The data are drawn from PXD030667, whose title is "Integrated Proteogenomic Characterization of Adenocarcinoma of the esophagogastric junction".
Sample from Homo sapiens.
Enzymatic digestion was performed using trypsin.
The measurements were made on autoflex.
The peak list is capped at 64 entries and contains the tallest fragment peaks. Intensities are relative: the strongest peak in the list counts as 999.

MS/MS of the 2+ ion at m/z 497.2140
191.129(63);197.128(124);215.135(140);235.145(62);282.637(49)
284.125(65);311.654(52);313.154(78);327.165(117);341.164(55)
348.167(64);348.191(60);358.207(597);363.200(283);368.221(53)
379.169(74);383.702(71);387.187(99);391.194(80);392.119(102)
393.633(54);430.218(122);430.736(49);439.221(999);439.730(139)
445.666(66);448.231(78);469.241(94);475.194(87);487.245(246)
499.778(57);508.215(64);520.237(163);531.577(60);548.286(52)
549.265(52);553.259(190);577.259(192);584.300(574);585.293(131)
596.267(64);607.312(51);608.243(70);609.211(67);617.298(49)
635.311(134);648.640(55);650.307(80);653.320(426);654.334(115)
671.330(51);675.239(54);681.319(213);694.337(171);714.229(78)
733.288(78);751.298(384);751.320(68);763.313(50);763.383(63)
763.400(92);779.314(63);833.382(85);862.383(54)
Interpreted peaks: [(358.207, "y4"), (487.245, "y5"), (584.300, "y6"), (751.298, "y7"), (469.241, "y5-H2O"), (653.320, "y7-H3PO4"), (733.288, "y7-H2O"), (327.165, "y7-H3PO4^2+"), (383.702, "y8-H3PO4^2+"), (392.119, "b3-H2O"), (675.239, "b6-H2O"), (215.135, "a2"), (448.231, "prec-H3PO4^2+"), (284.125, "int. PEG")]
Likeliest peptide: ELS[Phospho]PEGPGK (0.99)
PTMs: phosphorylation on S3
Formula: C39H65N10O18P
Calculated mass: 992.4216 Da
Precursor error: -8.2 ppm
Intensity explained: 36%
Backbone bonds with an ion: 4 of 8
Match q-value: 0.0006
Protein match: Protein scribble homolog (SCRIB, Q14160)
Stretches of unproven order: E1-L2, G6-K9